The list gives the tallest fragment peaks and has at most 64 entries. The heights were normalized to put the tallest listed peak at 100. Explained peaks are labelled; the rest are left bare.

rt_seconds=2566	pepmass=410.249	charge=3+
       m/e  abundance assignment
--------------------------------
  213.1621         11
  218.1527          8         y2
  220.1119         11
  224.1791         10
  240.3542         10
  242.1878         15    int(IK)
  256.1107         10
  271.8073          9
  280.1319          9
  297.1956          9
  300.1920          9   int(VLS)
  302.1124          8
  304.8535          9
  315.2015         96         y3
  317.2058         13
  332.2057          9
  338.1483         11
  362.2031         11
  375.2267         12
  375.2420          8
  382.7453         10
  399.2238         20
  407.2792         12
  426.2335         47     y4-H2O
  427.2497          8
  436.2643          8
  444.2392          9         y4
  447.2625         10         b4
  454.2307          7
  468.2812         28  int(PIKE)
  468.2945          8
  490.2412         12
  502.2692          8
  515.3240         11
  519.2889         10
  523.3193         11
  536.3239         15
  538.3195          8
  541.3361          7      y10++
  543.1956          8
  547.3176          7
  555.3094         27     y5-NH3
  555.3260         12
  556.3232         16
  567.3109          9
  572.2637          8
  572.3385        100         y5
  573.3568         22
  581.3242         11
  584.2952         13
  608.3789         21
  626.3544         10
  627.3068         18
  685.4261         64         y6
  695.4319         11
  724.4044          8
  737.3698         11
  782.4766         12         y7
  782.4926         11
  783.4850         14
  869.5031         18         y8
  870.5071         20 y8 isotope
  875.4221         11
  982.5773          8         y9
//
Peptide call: FVLSPIKEPAK
Match confidence: near certain
Mods: none | Molecular formula: C59H97N13O15 | Calculated monoisotopic mass: 1227.7227 Da | Cleavages seen: 9 of 10 | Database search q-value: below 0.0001 | Protein match: Synaptopodin (SYNPO, Q8N3V7) | Protein's organism: Homo sapiens | Observed mass: 1227.725 Da | Peptide ends: one end was not made by the enzyme | Order not shown by the fragments: A10-K11

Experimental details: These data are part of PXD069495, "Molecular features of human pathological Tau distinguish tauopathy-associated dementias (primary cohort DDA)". Source organism: Homo sapiens. Proteolysis was carried out with trypsin. Acquisition instrument: timsTOF Pro.